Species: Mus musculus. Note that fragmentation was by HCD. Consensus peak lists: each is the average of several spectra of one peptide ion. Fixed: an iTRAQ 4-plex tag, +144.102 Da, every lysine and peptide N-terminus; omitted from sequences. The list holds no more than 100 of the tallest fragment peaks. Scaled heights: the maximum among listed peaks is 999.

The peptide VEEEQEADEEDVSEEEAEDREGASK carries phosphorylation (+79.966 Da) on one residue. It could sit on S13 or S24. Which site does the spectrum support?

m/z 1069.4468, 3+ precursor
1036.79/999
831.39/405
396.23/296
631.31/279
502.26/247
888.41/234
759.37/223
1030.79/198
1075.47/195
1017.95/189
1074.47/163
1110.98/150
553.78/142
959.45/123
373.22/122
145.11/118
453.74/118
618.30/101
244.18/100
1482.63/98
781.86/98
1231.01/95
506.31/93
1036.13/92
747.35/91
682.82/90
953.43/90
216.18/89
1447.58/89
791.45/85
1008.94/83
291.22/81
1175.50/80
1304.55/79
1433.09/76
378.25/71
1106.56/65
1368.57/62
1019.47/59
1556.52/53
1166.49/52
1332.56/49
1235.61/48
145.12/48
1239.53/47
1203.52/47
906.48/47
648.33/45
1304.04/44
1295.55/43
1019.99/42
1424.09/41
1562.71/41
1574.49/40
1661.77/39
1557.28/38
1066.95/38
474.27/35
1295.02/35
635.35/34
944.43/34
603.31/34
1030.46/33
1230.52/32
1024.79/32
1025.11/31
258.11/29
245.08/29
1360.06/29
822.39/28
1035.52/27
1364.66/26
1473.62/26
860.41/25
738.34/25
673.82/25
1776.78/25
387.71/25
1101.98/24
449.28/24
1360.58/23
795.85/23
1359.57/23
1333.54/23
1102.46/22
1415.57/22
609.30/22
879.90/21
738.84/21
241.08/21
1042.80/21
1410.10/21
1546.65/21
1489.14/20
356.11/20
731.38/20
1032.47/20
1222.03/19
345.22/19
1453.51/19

With the modification at S13, the peptide reads VEEEQEADEEDVS(+79.97)EEEAEDREGASK. Placement on S13 fits y6++ at 396.23, y7++ at 453.74 and y9++ at 553.78; placement on S24 does not.

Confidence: 0.99
Peak labels:
  291.22 y1 +K
  378.25 y2 +S
  449.28 y3 +A
  506.31 y4 +G
  635.35 y5 +E
  791.45 y6 +R
  396.23 y6++
  906.48 y7 +D
  453.74 y7++
  1035.52 y8 +E
  1106.56 y9 +A
  553.78 y9++
  1235.61 y10 +E
  618.30 y10++
  682.82 y11++ +E
  747.35 y12++ +E
  244.18 b1 +V
  373.22 b2 +E
  502.26 b3 +E
  631.31 b4 +E
  759.37 b5 +Q
  888.41 b6 +E
  959.45 b7 +A
  1074.47 b8 +D
  1203.52 b9 +E
  1332.56 b10 +E
  1447.58 b11 +D
  1546.65 b12 +V
  387.71 y6-NH3++
  609.30 y10-H2O++
  673.82 y11-H2O++
  738.34 y12-H2O++
  738.84 y12-NH3++
  1562.71 y13-H3PO4
  781.86 y13-H3PO4++
  1661.77 y14-H3PO4
  831.39 y14-H3PO4++
  953.43 y16-H3PO4++
  1017.95 y17-H3PO4++
  1075.47 y18-H3PO4++
  1110.98 y19-H3PO4++
  1175.50 y20-H3PO4++
  1239.53 y21-H3PO4++
  1368.57 y23-H3PO4++
  1433.09 y24-H3PO4++
  216.18 a1
  345.22 a2
  474.27 a3
  603.31 a4
  731.38 a5
  860.41 a6
  1304.55 a10
  1036.79 precursor-H3PO4+++
  245.08 int(DE)
  258.11 int(EQ)
  145.11 cleaved tag
  1333.54 b10 isotope